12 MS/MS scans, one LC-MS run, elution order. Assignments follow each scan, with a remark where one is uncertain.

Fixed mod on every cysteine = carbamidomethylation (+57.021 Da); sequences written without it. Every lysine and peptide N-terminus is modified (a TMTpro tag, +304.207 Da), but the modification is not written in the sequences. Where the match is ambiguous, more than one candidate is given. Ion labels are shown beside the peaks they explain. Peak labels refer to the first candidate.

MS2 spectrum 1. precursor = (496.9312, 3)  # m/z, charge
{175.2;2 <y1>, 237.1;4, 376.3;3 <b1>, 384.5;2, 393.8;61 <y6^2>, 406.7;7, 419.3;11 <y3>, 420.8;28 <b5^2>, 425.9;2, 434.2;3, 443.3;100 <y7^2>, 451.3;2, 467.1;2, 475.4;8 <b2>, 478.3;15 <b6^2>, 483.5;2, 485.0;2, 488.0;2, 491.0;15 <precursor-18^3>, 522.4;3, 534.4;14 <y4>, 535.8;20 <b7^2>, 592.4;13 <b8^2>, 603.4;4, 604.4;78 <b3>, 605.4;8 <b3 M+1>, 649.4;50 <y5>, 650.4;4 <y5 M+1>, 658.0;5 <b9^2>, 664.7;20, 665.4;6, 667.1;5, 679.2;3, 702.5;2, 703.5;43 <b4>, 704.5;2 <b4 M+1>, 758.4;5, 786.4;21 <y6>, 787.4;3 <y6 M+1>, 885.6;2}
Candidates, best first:
- AVEVHN[Deamidated]DLMR (confidence 99%)
Chemical formula: C57[13C]7H106N16[15N]2O20S

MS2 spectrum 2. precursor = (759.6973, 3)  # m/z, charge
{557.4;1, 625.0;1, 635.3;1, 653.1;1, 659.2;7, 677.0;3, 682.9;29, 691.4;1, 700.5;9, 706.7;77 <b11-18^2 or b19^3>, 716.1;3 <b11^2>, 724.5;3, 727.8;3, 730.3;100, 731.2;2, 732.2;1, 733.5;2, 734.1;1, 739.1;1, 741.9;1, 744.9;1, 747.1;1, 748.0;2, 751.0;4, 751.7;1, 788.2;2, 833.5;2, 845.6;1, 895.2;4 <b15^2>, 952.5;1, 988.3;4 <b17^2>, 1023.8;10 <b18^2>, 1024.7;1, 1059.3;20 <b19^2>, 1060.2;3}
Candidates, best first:
- VHAMPASDGPYGSDVDAAAAA (confidence 80%)
- none of these (confidence 20%)

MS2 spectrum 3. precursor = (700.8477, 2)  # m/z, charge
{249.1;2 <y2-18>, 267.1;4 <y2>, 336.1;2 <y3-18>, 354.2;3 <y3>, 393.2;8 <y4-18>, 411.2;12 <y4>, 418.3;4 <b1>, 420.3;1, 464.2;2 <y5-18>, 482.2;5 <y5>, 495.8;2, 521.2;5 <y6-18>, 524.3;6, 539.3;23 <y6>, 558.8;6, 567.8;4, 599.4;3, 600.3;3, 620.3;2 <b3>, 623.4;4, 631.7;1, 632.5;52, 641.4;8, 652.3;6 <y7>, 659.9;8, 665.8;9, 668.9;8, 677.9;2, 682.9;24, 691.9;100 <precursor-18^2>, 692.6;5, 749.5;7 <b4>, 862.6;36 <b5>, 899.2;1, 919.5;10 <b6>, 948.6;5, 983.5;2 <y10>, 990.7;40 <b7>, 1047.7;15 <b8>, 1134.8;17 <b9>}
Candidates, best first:
- LSDELGAGSM[Oxidation]T (confidence 99%)
Chemical formula: C51[13C]7H98N12[15N]2O23S | Protein's organism: Streptomyces venezuelae

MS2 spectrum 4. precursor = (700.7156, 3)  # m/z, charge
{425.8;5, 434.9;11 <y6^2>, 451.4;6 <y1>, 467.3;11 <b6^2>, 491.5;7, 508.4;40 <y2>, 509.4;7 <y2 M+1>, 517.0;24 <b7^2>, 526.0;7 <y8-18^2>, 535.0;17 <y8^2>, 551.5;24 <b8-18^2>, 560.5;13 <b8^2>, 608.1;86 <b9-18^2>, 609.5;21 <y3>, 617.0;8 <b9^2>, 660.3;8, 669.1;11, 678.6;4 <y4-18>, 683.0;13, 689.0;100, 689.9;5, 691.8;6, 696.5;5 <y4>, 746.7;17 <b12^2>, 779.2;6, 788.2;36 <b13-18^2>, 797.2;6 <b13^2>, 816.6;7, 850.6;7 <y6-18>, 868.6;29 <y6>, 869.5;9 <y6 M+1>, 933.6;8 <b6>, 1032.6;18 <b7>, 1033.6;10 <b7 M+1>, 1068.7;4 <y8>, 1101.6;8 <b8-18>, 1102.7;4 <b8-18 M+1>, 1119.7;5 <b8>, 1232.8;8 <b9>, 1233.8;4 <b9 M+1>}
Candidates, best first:
- VEEGDVVSIDGSTGK (confidence 99%)
Chemical formula: C77[13C]14H152N18[15N]4O33

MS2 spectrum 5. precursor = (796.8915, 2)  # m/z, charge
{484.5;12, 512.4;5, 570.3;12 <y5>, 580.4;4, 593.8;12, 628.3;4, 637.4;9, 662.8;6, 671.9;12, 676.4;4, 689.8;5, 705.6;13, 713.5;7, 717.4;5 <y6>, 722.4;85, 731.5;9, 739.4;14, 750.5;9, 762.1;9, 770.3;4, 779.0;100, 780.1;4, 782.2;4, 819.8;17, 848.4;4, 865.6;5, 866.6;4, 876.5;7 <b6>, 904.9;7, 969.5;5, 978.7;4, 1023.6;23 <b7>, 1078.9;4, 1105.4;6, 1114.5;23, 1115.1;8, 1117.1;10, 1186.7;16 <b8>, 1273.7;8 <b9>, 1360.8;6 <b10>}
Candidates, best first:
- EQGADAFYSSTL (confidence 90%)
Chemical formula: C64[13C]7H106N14[15N]2O25 | Protein's organism: Streptomyces venezuelae

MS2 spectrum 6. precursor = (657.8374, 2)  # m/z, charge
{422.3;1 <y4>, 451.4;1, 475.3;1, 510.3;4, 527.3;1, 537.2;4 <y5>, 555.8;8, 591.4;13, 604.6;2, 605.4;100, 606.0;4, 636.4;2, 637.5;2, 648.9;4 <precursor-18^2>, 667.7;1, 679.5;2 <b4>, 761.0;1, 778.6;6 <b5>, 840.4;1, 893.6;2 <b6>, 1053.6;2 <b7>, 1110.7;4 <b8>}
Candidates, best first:
- GIGFVDCGVS (confidence 90%)
Chemical formula: C51[13C]7H92N12[15N]2O18S | Protein's organism: Streptomyces venezuelae

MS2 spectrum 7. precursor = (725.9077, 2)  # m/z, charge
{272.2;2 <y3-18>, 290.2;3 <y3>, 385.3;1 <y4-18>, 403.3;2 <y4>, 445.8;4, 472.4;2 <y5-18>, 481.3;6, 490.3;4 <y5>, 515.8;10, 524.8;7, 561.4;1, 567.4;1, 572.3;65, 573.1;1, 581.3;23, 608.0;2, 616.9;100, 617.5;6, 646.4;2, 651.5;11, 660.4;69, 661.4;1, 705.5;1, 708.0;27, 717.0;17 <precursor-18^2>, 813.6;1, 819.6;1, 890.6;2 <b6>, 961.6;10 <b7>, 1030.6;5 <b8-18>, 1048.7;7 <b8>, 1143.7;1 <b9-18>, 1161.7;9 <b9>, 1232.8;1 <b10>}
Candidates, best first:
- SALENAASIASL (confidence 90%)
Chemical formula: C56[13C]7H108N14[15N]2O22 | Protein's organism: Streptomyces venezuelae

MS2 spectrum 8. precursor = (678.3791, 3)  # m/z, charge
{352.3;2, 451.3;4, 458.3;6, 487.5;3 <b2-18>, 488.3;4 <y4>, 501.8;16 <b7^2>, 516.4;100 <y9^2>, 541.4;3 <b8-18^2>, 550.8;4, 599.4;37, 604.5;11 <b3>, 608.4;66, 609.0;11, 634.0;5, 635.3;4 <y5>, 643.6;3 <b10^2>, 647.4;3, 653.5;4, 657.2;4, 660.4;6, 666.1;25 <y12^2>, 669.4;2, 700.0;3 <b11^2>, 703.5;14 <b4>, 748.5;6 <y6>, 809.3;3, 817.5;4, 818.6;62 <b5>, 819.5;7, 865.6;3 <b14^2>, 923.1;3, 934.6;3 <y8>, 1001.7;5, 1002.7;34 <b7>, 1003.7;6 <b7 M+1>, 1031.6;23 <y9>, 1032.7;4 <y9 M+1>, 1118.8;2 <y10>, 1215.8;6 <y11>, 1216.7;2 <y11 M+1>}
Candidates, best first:
- VTVVDPSPN[Deamidated]ALFALER (confidence 95%)
Chemical formula: C86[13C]7H150N20[15N]2O28

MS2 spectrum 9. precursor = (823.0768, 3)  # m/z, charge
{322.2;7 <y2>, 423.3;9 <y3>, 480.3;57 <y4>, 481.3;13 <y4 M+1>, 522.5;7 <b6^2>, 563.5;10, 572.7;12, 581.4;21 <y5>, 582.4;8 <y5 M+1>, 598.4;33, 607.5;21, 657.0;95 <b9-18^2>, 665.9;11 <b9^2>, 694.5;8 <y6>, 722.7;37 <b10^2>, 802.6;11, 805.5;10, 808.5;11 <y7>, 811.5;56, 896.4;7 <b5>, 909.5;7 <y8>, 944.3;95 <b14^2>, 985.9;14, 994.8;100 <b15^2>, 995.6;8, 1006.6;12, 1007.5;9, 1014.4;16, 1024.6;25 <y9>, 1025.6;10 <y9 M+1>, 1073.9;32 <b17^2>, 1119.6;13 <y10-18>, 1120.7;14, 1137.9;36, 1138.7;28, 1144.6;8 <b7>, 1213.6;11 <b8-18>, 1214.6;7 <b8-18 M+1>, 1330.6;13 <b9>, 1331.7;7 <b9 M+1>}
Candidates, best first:
- MSEEDFTSVLDTNLTGTFR (confidence 90%)
Chemical formula: C100[13C]7H168N24[15N]2O38S | Protein's organism: Streptomyces venezuelae

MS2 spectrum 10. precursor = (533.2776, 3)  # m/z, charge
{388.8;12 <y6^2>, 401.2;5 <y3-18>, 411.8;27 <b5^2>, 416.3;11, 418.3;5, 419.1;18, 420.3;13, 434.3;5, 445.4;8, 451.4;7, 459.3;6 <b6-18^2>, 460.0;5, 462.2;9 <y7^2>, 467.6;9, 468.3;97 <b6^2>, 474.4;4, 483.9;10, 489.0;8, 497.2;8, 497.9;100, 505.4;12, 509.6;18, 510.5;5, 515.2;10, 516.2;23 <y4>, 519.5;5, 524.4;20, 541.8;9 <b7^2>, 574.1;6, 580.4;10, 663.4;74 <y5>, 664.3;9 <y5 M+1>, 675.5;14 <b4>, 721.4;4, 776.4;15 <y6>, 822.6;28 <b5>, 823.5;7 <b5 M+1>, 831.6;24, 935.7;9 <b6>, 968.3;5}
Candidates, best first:
- ALADFLFD[Dehydrated]DER (confidence 65%)
- ALADFLFDD[Dehydrated]ER (confidence 15%)
- ALADFLFDDE[Dehydrated]R (confidence 10%)
Too few site-determining ions to place the modification firmly.
Protein's organism: Streptomyces venezuelae

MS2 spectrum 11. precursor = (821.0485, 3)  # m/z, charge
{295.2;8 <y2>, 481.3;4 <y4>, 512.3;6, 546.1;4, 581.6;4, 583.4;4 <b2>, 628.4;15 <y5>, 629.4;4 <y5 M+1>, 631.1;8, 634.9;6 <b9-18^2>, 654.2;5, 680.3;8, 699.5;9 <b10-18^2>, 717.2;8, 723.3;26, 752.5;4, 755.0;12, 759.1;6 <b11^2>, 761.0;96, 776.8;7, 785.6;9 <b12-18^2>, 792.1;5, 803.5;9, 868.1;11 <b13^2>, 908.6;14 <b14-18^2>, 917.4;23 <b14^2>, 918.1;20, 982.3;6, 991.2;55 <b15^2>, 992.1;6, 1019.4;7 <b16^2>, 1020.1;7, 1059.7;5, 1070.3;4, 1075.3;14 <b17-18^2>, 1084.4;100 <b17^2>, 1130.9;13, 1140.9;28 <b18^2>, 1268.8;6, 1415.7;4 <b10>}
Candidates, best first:
- YDLSEDASTETAM[Oxidation]VFGELY (confidence 90%)
Chemical formula: C102[13C]7H162N20[15N]2O40S

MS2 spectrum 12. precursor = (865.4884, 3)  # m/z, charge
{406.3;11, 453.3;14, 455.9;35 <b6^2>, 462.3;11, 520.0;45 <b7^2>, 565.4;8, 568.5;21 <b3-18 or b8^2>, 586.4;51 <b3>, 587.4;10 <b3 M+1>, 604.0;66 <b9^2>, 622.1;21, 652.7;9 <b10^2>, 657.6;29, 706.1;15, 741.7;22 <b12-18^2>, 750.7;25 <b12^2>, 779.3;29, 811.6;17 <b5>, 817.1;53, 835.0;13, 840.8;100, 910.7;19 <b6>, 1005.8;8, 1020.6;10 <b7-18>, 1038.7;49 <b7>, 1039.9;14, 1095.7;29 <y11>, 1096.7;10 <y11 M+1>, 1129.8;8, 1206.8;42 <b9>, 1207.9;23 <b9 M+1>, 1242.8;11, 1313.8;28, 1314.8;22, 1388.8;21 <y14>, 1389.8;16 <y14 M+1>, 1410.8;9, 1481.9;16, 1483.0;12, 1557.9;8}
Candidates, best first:
- APLPQVQPAPPVPPEAIAQELAG (confidence 90%)
Chemical formula: C113[13C]7H193N27[15N]2O34 | Protein's organism: Streptomyces venezuelae

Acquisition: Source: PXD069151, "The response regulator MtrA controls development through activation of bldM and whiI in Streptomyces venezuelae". Source species: Streptomyces venezuelae. The study asks how the response regulator MtrA controls development in Streptomyces venezuelae, whose deletion mutant is bald on R2YE but sporulates on MYM agar. Wild-type and mtrA deletion strains were grown on MYM or R2YE (without glucose) agar and compared by TMT-multiplexed proteomics. Mycelium from 5-day agar colonies lysed (SDS, French press, boiling), methanol/chloroform precipitated, trypsin digested, TMT16plex (12 channels) labelled, pooled, high-pH reversed-phase fractionated, analysed on Orbitrap Eclipse with RTS. Sample conditions: strain: NRRL B-65442; material: mycelium from agar colonies; time: 5 days; mixed channels: wild type and mtrA deletion, each on MYM agar and R2YE agar; genome: NZ_CP018074.1. Digestion of the proteins employed trypsin. Recorded with CID fragmentation (instrument: Orbitrap Eclipse). Fragment masses are of low resolution, good to about 0.5 m/z.